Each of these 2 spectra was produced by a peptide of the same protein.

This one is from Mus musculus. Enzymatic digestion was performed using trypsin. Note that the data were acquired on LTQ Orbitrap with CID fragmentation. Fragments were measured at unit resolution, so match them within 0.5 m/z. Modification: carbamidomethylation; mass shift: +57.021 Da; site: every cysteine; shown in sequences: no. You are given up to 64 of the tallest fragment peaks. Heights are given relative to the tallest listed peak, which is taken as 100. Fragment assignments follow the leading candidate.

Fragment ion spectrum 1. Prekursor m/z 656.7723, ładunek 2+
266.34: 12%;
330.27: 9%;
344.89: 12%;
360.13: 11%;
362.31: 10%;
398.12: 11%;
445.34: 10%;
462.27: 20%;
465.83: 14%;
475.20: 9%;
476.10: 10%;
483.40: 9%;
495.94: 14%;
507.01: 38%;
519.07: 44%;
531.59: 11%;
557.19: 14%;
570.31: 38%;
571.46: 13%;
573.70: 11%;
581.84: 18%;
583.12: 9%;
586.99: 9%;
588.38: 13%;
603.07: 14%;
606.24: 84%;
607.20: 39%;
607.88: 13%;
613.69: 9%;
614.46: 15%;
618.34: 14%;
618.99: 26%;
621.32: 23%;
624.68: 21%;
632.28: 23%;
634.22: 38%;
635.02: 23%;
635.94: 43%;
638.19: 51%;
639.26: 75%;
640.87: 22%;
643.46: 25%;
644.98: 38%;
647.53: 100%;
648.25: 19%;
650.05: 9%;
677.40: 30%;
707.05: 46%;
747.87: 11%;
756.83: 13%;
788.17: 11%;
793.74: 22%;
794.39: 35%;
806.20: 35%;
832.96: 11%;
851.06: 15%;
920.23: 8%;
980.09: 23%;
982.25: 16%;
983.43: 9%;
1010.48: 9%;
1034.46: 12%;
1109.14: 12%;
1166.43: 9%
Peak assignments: 462.27: y4, 519.07: y5 +G, 606.24: y6 +S, 806.20: y8 +EA, 1010.48: y10 +GF, 570.31: y11++ +E, 360.13: b3 +[Acetyl]-MEG, 507.01: b4 +F, 635.94: b5 +E, 707.05: b6 +A, 794.39: b7 +S, 851.06: b8 +G, 980.09: b9 +E, 1109.14: b10 +E, 1166.43: b11 +G, 788.17: y8-H2O, 647.53: parent-H2O++, 607.20: y6 M+1
Proposed peptides:
  [Acetyl]-MEGFEASGEEGK [99%]

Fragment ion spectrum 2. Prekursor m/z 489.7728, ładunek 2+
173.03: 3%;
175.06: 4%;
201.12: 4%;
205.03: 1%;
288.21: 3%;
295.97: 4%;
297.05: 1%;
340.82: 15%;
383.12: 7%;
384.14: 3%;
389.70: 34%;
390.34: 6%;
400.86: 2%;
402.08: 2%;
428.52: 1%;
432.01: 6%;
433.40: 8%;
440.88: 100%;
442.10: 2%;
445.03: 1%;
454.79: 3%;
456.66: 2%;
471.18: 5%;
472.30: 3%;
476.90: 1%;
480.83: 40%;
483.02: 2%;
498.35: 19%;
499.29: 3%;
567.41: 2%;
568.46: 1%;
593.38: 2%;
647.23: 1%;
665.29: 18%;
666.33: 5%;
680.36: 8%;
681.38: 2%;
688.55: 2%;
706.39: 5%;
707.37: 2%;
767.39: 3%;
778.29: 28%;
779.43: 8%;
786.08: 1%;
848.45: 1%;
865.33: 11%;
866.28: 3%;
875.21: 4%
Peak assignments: 175.06: y1 +R, 288.21: y2 +I, 498.35: y4 +PL, 665.29: y5 +S[Phospho], 778.29: y6 +I, 389.70: y6++, 865.33: y7 +S, 433.40: y7++, 201.12: b2 +LS, 567.41: y5-H3PO4, 680.36: y6-H3PO4, 340.82: y6-H3PO4++, 767.39: y7-H3PO4, 295.97: b3-H2O, 383.12: b4-H3PO4, 593.38: b6-H3PO4, 706.39: b7-H3PO4, 173.03: a2, 440.88: parent-H3PO4++, 480.83: parent-H2O++, 499.29: y4 M+1, 666.33: y5 M+1, 681.38: y6-H3PO4 M+1, 707.37: b7-H3PO4 M+1, 779.43: y6 M+1, 866.28: y7 M+1
Proposed peptides:
  LSIS[Phospho]PLIR [99%]

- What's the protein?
  Acrosomal protein KIAA1210 (Kiaa1210, E9Q0C6).